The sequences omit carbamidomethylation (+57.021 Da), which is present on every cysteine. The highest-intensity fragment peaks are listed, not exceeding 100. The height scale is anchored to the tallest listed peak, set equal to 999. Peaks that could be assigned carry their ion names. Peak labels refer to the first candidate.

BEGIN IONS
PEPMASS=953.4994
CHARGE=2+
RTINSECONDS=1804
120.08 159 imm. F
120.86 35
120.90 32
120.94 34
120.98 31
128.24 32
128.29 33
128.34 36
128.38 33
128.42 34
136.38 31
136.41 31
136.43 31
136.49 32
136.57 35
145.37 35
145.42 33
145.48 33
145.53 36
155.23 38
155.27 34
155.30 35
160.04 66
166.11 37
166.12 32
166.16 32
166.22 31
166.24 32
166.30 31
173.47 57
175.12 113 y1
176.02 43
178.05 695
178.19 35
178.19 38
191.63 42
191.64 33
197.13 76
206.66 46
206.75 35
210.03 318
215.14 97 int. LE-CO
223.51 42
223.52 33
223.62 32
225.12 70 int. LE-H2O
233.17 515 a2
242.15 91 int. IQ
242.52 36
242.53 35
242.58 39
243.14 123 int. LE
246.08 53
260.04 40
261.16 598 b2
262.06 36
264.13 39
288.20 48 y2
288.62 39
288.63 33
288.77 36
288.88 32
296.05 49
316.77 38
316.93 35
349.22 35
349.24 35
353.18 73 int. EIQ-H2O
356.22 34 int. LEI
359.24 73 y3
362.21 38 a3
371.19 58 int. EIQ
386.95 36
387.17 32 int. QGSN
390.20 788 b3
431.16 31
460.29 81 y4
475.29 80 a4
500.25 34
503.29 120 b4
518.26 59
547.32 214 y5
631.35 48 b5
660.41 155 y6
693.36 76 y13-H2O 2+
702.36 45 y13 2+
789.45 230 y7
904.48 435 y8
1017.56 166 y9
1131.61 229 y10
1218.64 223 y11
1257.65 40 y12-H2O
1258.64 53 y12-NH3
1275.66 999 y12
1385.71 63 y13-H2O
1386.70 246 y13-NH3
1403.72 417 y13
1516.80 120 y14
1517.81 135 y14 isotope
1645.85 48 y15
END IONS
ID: FLEIQGSNIDELSTAIR
Confidence: 99%
Calculated mass: 1904.9844 Da | Intensity explained: 69% | Bond coverage: 15 of 16 | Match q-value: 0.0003 | Neutral mass: 1904.984 Da | Peptide ends: one end was not made by the enzyme | Order taken from the database: F1-L2

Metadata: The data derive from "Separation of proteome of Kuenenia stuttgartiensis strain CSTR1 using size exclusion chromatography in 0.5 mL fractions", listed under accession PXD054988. The sample under study is from Candidatus Kuenenia stuttgartensis. Enzymatic digestion was performed using trypsin. Peptides were fragmented with HCD and the spectra were recorded on Orbitrap Fusion.